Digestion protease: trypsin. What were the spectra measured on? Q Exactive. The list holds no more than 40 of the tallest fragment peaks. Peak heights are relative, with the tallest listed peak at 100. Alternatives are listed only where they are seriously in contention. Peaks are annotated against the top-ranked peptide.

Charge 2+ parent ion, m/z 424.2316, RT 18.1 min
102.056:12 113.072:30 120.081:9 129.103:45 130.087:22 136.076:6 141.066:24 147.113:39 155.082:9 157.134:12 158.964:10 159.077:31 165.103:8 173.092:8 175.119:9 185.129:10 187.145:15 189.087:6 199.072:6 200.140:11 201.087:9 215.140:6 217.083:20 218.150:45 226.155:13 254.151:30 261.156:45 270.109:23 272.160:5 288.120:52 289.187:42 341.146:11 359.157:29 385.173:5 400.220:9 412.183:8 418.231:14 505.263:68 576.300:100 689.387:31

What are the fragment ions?
102.056 -> immonium E, 129.103 -> y1-H2O+, 130.087 -> y1-NH3+, 141.066 -> b2-H2O+, 147.113 -> y1+, 157.134 -> int LA-CO, 159.077 -> b2+, 173.092 -> int EA-CO, 185.129 -> int LA, 187.145 -> int TL-CO, 189.087 -> int SE-CO, 199.072 -> int SE-H2O, 200.140 -> y2-H2O+, 201.087 -> int EA, 215.140 -> int TL, 217.083 -> int SE, 218.150 -> y2+, 254.151 -> b3-H2O+, 270.109 -> int ASE-H2O, 272.160 -> b3+, 288.120 -> int ASE, 289.187 -> y3+, 359.157 -> int ASEA, 400.220 -> y4-H2O+, 418.231 -> y4+, 505.263 -> y5+, 576.300 -> y6+, 689.387 -> y7+

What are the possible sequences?
1. GTLASEAAK: very strong, 99%

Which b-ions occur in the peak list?
b2 and b3.

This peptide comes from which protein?
Adenylate kinase (adk, A0AA87NPV4, Treponema medium), residues 14 to 22.